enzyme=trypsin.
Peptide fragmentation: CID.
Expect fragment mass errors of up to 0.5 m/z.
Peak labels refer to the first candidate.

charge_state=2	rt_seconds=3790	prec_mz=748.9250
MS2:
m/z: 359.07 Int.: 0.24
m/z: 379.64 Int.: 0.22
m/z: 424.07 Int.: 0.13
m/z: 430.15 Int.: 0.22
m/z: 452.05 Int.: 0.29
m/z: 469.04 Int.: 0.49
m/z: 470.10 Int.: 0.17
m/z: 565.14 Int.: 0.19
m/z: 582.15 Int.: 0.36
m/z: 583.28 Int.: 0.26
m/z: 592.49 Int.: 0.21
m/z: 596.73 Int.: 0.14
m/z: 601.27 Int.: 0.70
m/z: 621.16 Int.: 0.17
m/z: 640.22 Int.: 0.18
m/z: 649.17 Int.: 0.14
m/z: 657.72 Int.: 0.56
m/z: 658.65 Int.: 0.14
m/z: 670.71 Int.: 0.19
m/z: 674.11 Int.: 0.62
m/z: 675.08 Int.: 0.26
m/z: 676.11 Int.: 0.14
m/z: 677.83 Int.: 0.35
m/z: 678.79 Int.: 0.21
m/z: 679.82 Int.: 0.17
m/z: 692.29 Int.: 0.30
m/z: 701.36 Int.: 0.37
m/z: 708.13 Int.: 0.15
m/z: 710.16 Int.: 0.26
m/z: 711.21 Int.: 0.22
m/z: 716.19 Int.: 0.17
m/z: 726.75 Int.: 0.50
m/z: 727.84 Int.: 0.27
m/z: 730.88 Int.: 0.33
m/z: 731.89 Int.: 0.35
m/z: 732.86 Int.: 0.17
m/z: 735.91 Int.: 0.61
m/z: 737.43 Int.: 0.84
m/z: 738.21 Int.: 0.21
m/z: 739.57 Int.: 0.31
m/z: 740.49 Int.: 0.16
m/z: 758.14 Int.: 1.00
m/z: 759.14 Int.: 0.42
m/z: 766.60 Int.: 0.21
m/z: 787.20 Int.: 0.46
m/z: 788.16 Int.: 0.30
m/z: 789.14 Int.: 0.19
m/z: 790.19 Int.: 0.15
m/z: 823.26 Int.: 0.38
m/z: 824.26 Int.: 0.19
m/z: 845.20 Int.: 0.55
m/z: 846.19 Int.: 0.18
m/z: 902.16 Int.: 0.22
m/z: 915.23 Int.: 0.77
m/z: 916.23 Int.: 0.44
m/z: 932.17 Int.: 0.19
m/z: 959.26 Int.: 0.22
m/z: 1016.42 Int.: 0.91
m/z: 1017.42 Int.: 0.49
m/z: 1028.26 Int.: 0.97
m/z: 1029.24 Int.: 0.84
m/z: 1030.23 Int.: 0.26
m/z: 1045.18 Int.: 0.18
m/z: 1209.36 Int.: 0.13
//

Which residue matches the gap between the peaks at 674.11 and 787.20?
A residue mass of 113.08, that of leucine or isoleucine (L/I), matches the observed gap of 113.09.

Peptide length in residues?
The peptide is 14 residues long.

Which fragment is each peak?
359.07: y3, 430.15: y4, 452.05: b5-NH3, 469.04: b5, 470.10: b5 isotope, 565.14: b6-NH3, 582.15: b6, 621.16: y11^2+, 674.11: y6, 675.08: y6 isotope, 677.83: y12^2+, 692.29: b7-H2O, 710.16: b7, 739.57: precursor-H2O^2+, 787.20: y7, 788.16: y7 isotope, 823.26: b8, 824.26: b8 isotope, 915.23: y8, 916.23: y8 isotope, 1028.26: y9, 1209.36: b12

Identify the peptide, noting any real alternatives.
AAINVIQIDEAALR
P(correct): 99%
Other possibilities: none

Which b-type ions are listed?
b5, b6, b7, b8 and b12.